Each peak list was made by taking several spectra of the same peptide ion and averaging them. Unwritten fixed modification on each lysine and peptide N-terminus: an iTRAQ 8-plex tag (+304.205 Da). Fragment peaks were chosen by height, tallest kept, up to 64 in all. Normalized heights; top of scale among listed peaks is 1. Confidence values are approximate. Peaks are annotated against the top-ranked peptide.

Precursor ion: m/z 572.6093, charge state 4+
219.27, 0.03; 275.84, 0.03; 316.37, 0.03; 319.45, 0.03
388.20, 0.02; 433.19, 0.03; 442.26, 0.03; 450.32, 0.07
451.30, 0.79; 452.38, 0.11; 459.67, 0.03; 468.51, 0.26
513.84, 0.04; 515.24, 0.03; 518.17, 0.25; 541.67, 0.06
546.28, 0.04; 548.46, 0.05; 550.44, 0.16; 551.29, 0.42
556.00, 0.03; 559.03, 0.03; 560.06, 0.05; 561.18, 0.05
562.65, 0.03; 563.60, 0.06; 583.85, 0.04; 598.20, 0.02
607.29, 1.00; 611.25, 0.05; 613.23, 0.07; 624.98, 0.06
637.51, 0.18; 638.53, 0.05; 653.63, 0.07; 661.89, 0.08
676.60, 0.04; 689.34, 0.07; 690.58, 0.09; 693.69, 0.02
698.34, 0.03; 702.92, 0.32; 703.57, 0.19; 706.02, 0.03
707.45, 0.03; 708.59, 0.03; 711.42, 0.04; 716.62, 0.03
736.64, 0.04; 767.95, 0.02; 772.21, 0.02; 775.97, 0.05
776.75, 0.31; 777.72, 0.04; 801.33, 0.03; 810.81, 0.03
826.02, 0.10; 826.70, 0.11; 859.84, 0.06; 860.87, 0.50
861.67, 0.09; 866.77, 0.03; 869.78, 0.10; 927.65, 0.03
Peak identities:
- 451.30: y1 +K
- 550.44: y2 +V
- 637.51: y3 +S
- 736.64: y4 +V
- 468.51: b3 2+ +VVK
- 624.98: b6 2+ +PTD
- 702.92: b8 2+ +GV
- 776.75: b9 2+ +F
- 826.02: b10 2+ +V
- 869.78: b11 2+ +S
- 452.38: y1 M+1
- 638.53: y3 M+1
Peptide: VVKPTDGVFVSVK, probability 99%
PTMs: only the fixed ones; Matched intensity: 36%; Bond coverage: 7 of 12; Protein: Protein translocase subunit SECA1, chloroplastic (SECA1, Q9SYI0); Protein positions: 592-604

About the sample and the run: The sample derives from Arabidopsis thaliana. The data were collected using CID fragmentation. Fragment m/z values are accurate only to about 0.5.